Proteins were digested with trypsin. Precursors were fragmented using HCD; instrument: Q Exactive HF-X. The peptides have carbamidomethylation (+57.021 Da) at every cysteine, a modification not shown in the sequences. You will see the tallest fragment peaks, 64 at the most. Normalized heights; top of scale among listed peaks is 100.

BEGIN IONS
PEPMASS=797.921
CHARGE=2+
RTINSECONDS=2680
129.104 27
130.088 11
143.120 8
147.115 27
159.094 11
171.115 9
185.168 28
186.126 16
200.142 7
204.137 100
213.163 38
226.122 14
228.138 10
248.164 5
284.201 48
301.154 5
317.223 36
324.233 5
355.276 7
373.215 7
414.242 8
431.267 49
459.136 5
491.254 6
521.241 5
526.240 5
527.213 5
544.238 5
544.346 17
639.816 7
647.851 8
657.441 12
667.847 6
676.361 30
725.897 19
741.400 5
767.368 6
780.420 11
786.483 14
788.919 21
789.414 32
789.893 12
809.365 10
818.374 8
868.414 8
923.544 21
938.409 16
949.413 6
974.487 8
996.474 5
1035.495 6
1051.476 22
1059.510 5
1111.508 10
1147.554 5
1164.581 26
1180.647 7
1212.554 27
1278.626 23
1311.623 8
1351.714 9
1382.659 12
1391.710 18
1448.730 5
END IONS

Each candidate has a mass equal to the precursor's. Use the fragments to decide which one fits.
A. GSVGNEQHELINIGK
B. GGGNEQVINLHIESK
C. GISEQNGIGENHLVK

(A)
Matching b and y ions: 21 for A, 3 for B and 3 for C.

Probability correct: 99%
Fragment annotation:
y1	147.115
y2	204.137
y3	317.223
y4	431.267
y6	657.441
y7	786.483
y8	923.544
y10	1180.647
y11 2+	647.851
y12	1351.714
y12 2+	676.361
y13 2+	725.897
b4	301.154
b6	544.238
b8	809.365
b9	938.409
b11	1164.581
b12	1278.626
b12 2+	639.816
b13	1391.710
b14	1448.730
y1-H2O	129.104
y1-NH3	130.088
y2-H2O	186.126
y4-NH3	414.242
y12-NH3 2+	667.847
b3-H2O	226.122
b6-NH3	527.213
b11-NH3	1147.554
parent-H2O 2+	788.919
parent-NH3 2+	789.414
internal-IG-CO	143.120
internal-IG	171.115
internal-IN-CO	200.142
internal-IN	228.138